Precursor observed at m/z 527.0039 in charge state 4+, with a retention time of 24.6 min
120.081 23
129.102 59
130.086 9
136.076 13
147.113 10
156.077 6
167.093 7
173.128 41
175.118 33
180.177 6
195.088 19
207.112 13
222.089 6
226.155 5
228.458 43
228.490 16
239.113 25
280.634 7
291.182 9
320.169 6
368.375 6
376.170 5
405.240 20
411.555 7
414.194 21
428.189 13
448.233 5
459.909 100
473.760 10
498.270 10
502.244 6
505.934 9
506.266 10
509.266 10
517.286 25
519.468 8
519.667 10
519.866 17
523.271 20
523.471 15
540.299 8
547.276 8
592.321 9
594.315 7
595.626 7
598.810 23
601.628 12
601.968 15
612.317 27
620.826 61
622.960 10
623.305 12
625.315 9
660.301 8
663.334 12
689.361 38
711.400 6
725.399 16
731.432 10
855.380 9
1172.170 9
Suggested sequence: THHEM[+15.9949]KEYSGFAGVSRPR, probability 90%
Mass error: -2.1 ppm
Bonds covered: 7 of 17
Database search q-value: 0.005
Protein match: Bcl-2-associated transcription factor 1 (BCLAF1, Q9NYF8)
Position in protein: 779-796
Measured neutral mass: 2103.986 Da
Residues whose order the peaks leave open: T1-H2, E4-K6, G10-P17
Peak labels: [(120.081, "imm(F)"), (136.076, "imm(Y)"), (175.118, "y1"), (239.113, "b2"), (376.170, "b3"), (473.760, "y9 2+"), (498.270, "y4-NH3"), (517.286, "y10 2+"), (598.810, "y11 2+"), (622.960, "y16 3+"), (663.334, "y12 2+"), (725.399, "y7-NH3")]

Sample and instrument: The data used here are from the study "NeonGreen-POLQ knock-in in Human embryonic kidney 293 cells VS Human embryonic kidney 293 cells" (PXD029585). Material from Homo sapiens was analysed. Recorded for this sample: strain: HEK-293T; material: nuclear extract; extract: mNeonGreen-Trap immunoprecipitation. The proteins underwent trypsin digestion. Instrument and fragmentation method: Orbitrap Exploris 480, HCD.